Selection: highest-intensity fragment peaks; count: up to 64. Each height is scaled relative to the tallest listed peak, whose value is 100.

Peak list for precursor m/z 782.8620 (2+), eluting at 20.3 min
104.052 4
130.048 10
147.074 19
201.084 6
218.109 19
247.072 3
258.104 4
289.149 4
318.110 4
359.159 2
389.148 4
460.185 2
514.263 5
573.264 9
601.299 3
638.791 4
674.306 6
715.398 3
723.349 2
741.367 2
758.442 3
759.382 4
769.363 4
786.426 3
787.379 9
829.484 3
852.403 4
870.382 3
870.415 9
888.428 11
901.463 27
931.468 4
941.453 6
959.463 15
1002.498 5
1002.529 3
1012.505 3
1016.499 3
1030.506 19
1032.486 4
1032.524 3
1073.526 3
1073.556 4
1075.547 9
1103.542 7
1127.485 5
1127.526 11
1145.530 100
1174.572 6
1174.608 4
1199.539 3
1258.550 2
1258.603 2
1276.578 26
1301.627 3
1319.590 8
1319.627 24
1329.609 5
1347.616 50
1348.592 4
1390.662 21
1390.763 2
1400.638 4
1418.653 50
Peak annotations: 147.074: y1+; 218.109: y2+; 289.149: y3+; 514.263: b4+; 601.299: b5+; 787.379: b6+; 888.428: b7+; 959.463: b8+; 1030.506: b9+; 1145.530: b10+; 573.264: b10++; 1276.578: b11+; 638.791: b11++; 1347.616: b12+; 674.306: b12++; 1418.653: b13+; 130.048: y1-NH3+; 201.084: y2-NH3+; 769.363: b6-H2O+; 870.415: b7-H2O+; 941.453: b8-H2O+; 1012.505: b9-H2O+; 1127.526: b10-H2O+; 1258.550: b11-H2O+; 1329.609: b12-H2O+; 1400.638: b13-H2O+; 759.382: a6+; 931.468: a8+; 1002.498: a9+; 1319.627: a12+; 1390.662: a13+; 247.072: int. DM; 318.110: int. ADM; 359.159: int. TAAD; 389.148: int. AADM; 104.052: M immonium
Peptide matches:
#1 EDLRSWTAADMAAQ (secure)
Modifications: none
Elemental formula: C65H101N19O24S
Precursor error: +6.8 ppm
Backbone bonds with an ion: 10 of 13
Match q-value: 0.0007
Precursor neutral mass: 1563.709 Da
Stretches of unproven order: E1-R4

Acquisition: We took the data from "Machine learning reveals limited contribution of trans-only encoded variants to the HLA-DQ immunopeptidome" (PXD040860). Material from Homo sapiens was analysed. No protease was used to prepare these peptides. For these measurements the instrument was TripleTOF 5600.